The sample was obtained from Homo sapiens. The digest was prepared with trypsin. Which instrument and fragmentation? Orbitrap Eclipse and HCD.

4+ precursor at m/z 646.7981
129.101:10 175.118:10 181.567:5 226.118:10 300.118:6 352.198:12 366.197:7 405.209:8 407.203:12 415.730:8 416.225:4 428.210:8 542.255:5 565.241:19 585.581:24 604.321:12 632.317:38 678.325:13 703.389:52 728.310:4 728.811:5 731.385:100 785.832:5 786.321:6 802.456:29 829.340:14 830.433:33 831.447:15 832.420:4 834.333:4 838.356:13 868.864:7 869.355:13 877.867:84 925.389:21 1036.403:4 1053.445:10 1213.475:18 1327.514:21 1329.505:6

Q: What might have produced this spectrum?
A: SYRPGAVVPSDKNC(cam)QSC(cam)LC(cam)TER
Certainty: almost certain, 99%

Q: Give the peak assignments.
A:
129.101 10 unassigned
175.118 10 y1
181.567 5 unassigned
226.118 10 int. PGA
300.118 6 int. PSD
352.198 12 unassigned
366.197 7 b7++
405.209 8 y3
407.203 12 b3
415.730 8 b8++
416.225 4 unassigned
428.210 8 unassigned
542.255 5 int. PSDKN
565.241 19 y4
585.581 24 y14+++
604.321 12 a6
632.317 38 b6
678.325 13 y5
703.389 52 a7
728.310 4 y11++
728.811 5 y11++ isotope
731.385 100 b7
785.832 5 y12++
786.321 6 unassigned
802.456 29 unassigned
829.340 14 y13++
830.433 33 unassigned
831.447 15 unassigned
832.420 4 unassigned
834.333 4 unassigned
838.356 13 y6
868.864 7 y14-H2O++
869.355 13 y14-NH3++
877.867 84 y14++
925.389 21 y7
1036.403 4 unassigned
1053.445 10 y8
1213.475 18 y9
1327.514 21 y10
1329.505 6 unassigned